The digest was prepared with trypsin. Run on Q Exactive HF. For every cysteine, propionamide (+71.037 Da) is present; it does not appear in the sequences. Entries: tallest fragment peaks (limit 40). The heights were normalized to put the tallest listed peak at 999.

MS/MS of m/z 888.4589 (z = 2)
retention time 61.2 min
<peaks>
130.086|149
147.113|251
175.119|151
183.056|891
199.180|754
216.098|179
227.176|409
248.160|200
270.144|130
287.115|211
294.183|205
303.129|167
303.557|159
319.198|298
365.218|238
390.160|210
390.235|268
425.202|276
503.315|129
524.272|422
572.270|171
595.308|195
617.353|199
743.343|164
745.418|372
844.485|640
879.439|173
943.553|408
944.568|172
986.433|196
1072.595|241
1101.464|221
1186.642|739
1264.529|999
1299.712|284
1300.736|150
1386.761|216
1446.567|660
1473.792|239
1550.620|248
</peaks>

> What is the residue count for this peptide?
A total of 17 residues.

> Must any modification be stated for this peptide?
No modifications to list.

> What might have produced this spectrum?
SSQSSLNEVVQNLAATK (secure, 99%)

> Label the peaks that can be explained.
147.113 (y1+), 248.160 (y2+), 319.198 (y3+), 390.235 (y4+), 503.315 (y5+), 617.353 (y6+), 745.418 (y7+), 844.485 (y8+), 943.553 (y9+), 1072.595 (y10+), 1186.642 (y11+), 1299.712 (y12+), 1386.761 (y13+), 1473.792 (y14+), 303.129 (b3+), 390.160 (b4+), 130.086 (y1-NH3+), 572.270 (b6-H2O+), 879.439 (parent-H2O++), 216.098 (internal-SQ)

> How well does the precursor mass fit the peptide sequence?
-1.6 ppm, based on a calculated m/z of 888.4603.

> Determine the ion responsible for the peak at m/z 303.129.
The ion b3+ accounts for m/z 303.129: the first 3 residues (SSQ), charge 1+.

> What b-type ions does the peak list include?
b3 and b4.